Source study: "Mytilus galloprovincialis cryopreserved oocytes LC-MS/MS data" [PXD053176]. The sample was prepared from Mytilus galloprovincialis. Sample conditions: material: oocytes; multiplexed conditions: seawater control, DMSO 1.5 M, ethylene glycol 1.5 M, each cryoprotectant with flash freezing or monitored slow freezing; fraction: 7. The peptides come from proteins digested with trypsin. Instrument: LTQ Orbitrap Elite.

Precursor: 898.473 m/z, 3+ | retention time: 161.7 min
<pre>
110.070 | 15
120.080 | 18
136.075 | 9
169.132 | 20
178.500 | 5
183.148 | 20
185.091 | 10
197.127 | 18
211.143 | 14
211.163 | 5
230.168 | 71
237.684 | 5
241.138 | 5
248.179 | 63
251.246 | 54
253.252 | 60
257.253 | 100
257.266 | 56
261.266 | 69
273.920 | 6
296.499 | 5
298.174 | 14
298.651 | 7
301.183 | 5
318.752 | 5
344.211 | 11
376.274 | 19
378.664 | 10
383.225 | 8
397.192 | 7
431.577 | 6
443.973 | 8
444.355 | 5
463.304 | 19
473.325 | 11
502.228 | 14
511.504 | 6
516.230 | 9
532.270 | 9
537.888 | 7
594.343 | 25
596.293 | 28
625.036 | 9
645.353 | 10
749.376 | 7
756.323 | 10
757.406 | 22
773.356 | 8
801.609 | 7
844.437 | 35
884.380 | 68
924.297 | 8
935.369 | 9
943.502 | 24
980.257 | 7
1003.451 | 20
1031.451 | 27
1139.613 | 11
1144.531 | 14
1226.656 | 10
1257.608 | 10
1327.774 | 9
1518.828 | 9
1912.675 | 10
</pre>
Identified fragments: 376.27 = y1 +K[+229.1629]; 463.30 = y2 +S; 594.34 = y3 +M; 757.41 = y4 +Y; 844.44 = y5 +S; 943.50 = y6 +V; 1139.61 = y8 +PV; 1226.66 = y9 +S; 344.21 = b1 +[+229.1629]-N; 241.14 = b2^2 +H; 596.29 = b3 +D; 298.65 = b3^2; 756.32 = b4 +C[+57.0215]; 378.66 = b4^2; 884.38 = b5 +Q; 1031.45 = b6 +F; 516.23 = b6^2; 1144.53 = b7 +I; 1257.61 = b8 +L; 1003.45 = a6; 298.17 = internal-PIS; 383.23 = internal-SPVV; 110.07 = imm H; 120.08 = imm F; 136.08 = imm Y; 230.17 = whole tag
Peptide: [+229.1629]-NHDC[+57.0215]QFILPISPVVSYMSK[+229.1629]
Estimated confidence: 0.99
PTMs: a TMT 6/10/11-plex tag on the N-terminus, carbamidomethylation on C4 and a TMT 6/10/11-plex tag on K19
Molecular formula: C116[13C]8H195N27[15N]2O33S2
Calculated monoisotopic mass: 2692.4123 Da
Explained intensity: 43%
Bond coverage: 16 of 18
Residues the ladder does not order: P9-I10, P12-V13